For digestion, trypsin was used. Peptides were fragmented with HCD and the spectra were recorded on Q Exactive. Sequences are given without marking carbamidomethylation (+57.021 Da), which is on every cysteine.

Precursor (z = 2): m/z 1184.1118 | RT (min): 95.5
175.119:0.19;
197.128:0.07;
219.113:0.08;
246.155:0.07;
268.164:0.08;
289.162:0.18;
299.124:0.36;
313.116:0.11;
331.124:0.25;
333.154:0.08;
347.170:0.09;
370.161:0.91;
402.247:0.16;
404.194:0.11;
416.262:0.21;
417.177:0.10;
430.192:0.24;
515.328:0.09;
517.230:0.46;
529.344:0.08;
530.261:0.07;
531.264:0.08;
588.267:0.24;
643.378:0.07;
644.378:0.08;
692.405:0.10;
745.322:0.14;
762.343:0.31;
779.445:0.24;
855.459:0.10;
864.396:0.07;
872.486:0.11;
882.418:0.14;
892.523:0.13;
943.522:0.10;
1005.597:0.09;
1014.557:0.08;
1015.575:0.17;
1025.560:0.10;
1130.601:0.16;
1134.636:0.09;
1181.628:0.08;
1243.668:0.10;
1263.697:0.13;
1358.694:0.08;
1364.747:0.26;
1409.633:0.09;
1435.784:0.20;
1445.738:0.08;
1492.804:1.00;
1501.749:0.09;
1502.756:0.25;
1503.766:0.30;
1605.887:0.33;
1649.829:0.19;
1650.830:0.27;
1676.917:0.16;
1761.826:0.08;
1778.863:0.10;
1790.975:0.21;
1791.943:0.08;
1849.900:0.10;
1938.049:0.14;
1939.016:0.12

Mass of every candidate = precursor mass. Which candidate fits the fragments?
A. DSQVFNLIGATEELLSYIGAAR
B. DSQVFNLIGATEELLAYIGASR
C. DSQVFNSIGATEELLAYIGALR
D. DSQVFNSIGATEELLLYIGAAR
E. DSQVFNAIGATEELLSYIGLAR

The answer is E. b and y ions matched: 7 for A, 6 for B, 9 for C, 7 for D and 20 for E.

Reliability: 99%
Interpreted peaks:
175.119 → y1
246.155 → y2
313.116 → b3-H2O
331.124 → b3
333.154 → FNA internal
416.262 → y4
430.192 → b4
529.344 → y5
692.405 → y6
745.322 → b7-NH3
762.343 → b7
779.445 → y7
892.523 → y8
1005.597 → y9
1134.636 → y10
1263.697 → y11
1364.747 → y12
1435.784 → y13
1492.804 → y14
1605.887 → y15
1676.917 → y16
1790.975 → y17
1938.049 → y18